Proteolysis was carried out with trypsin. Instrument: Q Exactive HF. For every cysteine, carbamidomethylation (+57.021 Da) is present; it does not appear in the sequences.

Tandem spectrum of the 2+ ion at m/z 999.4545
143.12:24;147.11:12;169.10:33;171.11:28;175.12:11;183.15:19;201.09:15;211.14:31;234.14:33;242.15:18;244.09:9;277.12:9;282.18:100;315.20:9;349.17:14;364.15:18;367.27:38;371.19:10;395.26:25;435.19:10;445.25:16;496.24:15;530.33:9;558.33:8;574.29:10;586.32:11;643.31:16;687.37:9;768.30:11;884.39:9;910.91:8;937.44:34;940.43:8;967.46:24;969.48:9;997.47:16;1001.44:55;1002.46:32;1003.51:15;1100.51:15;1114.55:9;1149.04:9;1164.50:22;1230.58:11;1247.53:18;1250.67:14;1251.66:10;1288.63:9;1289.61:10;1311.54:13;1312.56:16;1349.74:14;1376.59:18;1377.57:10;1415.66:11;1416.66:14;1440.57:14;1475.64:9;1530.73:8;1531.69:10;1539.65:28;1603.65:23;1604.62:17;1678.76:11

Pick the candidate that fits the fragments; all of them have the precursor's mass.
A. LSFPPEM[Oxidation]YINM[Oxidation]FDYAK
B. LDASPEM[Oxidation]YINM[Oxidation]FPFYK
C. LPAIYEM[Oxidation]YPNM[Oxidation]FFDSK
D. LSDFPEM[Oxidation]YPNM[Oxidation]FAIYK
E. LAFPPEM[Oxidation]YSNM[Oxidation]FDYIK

The answer is LPAIYEM[Oxidation]YPNM[Oxidation]FFDSK, option C.

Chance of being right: 0.99
Peak labels:
y1: 147.11
a2: 183.15
b2: 211.14
y2: 234.14
b3: 282.18
y3: 349.17
a4: 367.27
b4: 395.26
int. PAIY: 445.25
y4: 496.24
a5: 530.33
b5: 558.33
int. PAIYE: 574.29
y5: 643.31
b6: 687.37
int. PNM[Oxidation]FFD: 768.30
y8-CH4SO: 937.44
a8: 969.48
b8: 997.47
y8: 1001.44
y9-CH4SO: 1100.51
y9: 1164.50
y10-CH4SO: 1247.53
y10: 1311.54
y11-CH4SO: 1376.59
y11: 1440.57
y12-CH4SO: 1539.65
y12: 1603.65